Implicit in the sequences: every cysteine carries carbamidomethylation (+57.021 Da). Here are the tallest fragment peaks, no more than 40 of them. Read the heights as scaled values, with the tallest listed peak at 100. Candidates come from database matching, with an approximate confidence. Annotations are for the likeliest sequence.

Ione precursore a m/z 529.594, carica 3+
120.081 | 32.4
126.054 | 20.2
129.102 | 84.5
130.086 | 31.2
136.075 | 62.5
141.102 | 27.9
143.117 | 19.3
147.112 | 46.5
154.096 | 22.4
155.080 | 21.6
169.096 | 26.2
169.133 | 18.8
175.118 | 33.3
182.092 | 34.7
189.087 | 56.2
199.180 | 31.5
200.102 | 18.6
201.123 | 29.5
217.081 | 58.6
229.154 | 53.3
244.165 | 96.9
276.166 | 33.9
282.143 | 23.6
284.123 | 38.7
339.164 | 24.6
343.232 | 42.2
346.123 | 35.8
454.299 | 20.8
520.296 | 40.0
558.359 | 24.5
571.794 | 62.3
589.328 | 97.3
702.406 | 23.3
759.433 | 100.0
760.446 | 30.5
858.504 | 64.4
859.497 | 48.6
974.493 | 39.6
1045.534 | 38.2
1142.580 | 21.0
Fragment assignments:
* 147.112 = y1
* 343.232 = y3
* 558.359 = y5
* 974.493 = y8
* 1045.534 = y9
* 1142.580 = y10
* 571.794 = y10^2
* 217.081 = b2
* 346.123 = b3
* 129.102 = y1-H2O
* 130.086 = y1-NH3
* 229.154 = y2-NH3
* 454.299 = y4-NH3
* 189.087 = a2
* 284.123 = int. PAD
Peptide candidates:
  SEEVPADWDSKPVK - 99%
Calculated monoisotopic mass: 1585.7624 Da | Bonds covered: 8 of 13 | Protein match: Protein disulfide-isomerase (MEDL_49254, A0A8S3TYR7) | Peptide ends: one end was not made by the enzyme

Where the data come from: In terms of species, the sample is from Mytilus edulis. The sample: material: digestive gland mitochondria; extract: phosphoprotein enrichment; treatment: normoxic control. Proteolysis: trypsin. For these measurements the instrument was Q Exactive.